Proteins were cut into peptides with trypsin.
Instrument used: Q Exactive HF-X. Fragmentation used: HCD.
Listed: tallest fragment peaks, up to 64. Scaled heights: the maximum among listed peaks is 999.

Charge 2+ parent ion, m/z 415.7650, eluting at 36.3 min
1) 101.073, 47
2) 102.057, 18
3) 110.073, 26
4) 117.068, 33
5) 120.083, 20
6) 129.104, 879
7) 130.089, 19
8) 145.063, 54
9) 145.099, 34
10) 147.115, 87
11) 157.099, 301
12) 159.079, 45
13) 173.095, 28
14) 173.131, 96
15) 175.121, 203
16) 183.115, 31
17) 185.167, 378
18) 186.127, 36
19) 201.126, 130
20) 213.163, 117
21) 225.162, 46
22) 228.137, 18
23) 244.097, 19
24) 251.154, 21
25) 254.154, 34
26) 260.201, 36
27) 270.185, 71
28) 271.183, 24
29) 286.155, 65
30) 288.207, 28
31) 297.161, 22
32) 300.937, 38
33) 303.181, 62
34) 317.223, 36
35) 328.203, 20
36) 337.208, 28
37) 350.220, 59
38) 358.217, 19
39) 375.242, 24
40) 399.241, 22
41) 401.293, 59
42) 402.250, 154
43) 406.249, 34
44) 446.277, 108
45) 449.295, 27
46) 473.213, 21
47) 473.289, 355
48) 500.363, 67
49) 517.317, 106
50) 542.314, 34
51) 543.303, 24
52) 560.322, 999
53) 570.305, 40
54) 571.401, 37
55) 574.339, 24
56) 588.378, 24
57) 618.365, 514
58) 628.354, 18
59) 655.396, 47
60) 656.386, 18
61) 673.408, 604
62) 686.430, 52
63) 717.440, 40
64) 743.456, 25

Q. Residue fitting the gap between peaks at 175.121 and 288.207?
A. For a gap of 113.086, the match is leucine or isoleucine (L/I), with residue mass 113.084.

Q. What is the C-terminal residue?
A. That is arginine (R).

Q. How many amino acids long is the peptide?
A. 8 amino acid residues.

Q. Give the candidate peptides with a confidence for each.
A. LVTAASLR (0.99)

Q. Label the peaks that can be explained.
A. 175.121 is y1, 185.167 is a2, 213.163 is b2, 271.183 is y2-NH3, 288.207 is y2, 350.220 is y7-H2O++, 358.217 is y3-NH3, 375.242 is y3, 446.277 is y4, 517.317 is y5, 618.365 is y6, 717.440 is y7

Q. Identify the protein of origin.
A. ABC transporter ATP-binding protein (KIJ12_00210, A0A9Q3XS70, Leuconostoc gasicomitatum), residues 526 to 533; it is shared, with other genes numbering 1.